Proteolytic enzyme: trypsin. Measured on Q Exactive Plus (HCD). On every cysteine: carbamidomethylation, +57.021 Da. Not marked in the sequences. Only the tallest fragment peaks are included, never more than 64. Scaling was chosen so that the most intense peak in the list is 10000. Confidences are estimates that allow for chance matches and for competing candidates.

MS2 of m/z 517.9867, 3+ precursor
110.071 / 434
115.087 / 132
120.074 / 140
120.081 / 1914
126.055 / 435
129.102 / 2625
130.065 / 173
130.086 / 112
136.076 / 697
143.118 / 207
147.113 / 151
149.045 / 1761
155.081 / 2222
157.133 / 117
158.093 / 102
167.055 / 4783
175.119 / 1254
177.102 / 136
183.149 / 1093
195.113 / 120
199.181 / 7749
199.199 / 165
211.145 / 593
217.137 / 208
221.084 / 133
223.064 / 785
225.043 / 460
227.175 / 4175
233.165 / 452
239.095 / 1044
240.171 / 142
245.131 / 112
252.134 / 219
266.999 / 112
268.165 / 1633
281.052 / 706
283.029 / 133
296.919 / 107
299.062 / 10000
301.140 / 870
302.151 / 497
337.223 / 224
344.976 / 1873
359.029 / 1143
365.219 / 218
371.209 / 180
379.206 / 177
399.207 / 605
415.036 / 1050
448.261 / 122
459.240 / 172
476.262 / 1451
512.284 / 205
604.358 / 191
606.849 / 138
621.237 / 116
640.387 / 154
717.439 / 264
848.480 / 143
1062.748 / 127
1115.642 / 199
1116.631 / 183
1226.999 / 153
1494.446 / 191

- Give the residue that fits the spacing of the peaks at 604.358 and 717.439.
  Between the peaks lies a gap of 113.081, matching leucine or isoleucine (L/I), for which the residue mass is 113.084.

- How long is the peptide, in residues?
  Length: 14 residues.

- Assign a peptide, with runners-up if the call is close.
  1) LLLPPGLMLKPGFR (confidence 99%)

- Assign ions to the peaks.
  120.081  Imm-F
158.093  y1-17
175.119  y1
199.181  a2
227.175  b2
252.134  internal-PPG
268.165  internal-PGL
302.151  internal-GLM
365.219  internal-LPPG
379.206  y3
399.207  internal-PGLM
459.240  y4-17
476.262  y4
604.358  y5
606.849  y11^2
640.387  internal-PGLMLK
717.439  y6
848.480  y7
1115.642  y10

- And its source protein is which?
  Invasion associated locus B family protein (LMG27198_04330, A0A9W6GRB0, Methylocystis echinoides), residues 121 to 134 (not unique: other genes encoding it, 2).

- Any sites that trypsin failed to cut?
  None present.

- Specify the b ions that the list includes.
  b2.